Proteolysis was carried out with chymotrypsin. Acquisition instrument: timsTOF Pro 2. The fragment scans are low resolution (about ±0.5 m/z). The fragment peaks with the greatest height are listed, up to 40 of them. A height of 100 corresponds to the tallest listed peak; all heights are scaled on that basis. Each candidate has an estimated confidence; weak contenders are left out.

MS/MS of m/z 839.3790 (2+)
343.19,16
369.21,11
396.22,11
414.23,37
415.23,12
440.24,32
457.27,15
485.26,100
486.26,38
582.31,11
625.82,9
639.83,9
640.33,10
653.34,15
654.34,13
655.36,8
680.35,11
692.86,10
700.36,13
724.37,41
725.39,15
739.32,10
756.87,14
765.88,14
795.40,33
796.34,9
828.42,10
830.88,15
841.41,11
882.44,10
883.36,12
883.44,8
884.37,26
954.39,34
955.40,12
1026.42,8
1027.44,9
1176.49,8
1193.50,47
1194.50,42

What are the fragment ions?
343.19  b4
396.22  b5-H2O
414.23  b5
415.23  b5 13C
457.27  a6
485.26  b6
486.26  b6 13C
582.31  b7
653.34  b8
724.37  b9
725.39  b9 13C
739.32  y6
795.40  b10
796.34  y7
882.44  b11
883.36  y8
954.39  y9
955.40  y9 13C
1176.49  y12-NH3
1193.50  y12
1194.50  y12 13C

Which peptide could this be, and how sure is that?
AEAAAAPAAASGPNQM(+15.99)SF (secure)

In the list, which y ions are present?
y6, y7, y8, y9 and y12.